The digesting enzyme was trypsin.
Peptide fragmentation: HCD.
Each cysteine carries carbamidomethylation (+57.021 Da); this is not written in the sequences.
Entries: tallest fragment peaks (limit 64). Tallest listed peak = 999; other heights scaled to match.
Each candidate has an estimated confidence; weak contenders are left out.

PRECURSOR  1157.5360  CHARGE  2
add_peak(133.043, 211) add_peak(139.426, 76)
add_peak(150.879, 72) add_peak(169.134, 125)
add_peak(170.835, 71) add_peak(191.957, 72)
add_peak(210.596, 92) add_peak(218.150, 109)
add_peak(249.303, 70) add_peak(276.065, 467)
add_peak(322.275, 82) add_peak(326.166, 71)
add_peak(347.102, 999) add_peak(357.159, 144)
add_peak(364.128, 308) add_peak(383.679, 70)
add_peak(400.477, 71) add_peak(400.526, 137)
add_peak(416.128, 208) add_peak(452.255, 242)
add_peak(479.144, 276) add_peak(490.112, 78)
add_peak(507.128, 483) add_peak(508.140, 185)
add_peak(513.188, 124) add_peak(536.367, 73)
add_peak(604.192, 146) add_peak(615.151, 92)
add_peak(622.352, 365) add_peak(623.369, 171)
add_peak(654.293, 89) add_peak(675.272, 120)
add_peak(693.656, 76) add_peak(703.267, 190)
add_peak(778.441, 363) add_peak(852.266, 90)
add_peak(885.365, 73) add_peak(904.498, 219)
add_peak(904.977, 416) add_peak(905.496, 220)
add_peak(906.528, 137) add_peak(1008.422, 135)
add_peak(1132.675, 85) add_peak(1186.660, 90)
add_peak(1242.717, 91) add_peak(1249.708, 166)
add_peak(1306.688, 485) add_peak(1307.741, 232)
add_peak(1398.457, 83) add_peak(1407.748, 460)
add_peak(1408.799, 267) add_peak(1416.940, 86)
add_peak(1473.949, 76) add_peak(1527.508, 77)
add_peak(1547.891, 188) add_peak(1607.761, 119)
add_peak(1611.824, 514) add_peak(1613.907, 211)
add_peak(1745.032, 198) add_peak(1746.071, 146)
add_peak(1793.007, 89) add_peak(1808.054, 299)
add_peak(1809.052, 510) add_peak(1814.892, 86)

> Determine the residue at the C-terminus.
K, that is, lysine.

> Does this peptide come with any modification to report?
Affirmative: oxidation on M12.

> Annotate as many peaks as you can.
218.150 y2 +AK; 452.255 y4 +SF; 622.352 y6 +GI; 778.441 y8 +GV; 1306.688 y13; 1407.748 y14 +T; 1611.824 y16 +GF; 276.065 b2 +CD; 347.102 b3 +A; 507.128 b4 +C; 604.192 b5 +P; 703.267 b6 +V; 133.043 a1; 357.159 int CPV

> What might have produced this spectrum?
CDACPVGFTGPM(+15.99)VQGVGISFAK (secure)